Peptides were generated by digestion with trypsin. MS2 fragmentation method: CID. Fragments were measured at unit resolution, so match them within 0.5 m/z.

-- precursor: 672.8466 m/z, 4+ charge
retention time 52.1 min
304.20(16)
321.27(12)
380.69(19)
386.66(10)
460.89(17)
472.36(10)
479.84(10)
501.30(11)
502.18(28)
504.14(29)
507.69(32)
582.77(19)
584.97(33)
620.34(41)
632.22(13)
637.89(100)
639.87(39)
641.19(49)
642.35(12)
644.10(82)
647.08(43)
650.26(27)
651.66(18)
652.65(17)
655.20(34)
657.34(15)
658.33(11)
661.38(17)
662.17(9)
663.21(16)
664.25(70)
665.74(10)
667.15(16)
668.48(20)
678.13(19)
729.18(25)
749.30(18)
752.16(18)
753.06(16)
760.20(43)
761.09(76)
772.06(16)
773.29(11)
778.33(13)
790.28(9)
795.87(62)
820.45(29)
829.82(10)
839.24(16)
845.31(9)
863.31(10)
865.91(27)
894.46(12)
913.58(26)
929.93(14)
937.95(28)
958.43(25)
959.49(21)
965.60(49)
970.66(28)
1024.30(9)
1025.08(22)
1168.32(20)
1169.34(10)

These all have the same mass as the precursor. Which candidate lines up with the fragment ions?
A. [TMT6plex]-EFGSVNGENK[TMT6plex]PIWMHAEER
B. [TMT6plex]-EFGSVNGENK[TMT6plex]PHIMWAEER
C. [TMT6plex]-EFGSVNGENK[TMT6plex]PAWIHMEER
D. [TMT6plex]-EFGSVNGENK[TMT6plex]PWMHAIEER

(A)
Matched b and y ions per candidate: 25 for A, 17 for B, 16 for C and 14 for D.

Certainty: 99%
Peak identities:
m/z 304.20: y2
m/z 321.27: y5++
m/z 386.66: y6++
m/z 479.84: y7++
m/z 504.14: y4
m/z 584.97: y9++
m/z 632.22: b4-H2O
m/z 641.19: y5
m/z 642.35: y5 13C
m/z 650.26: b4
m/z 668.48: parent-H2O++++
m/z 749.30: b5
m/z 761.09: b10++
m/z 795.87: b17+++
m/z 820.45: y11++
m/z 845.31: b6-H2O
m/z 863.31: b6
m/z 865.91: b12++
m/z 913.58: y13++
m/z 958.43: y7
m/z 970.66: y14++
m/z 1168.32: y9
m/z 1169.34: y9 13C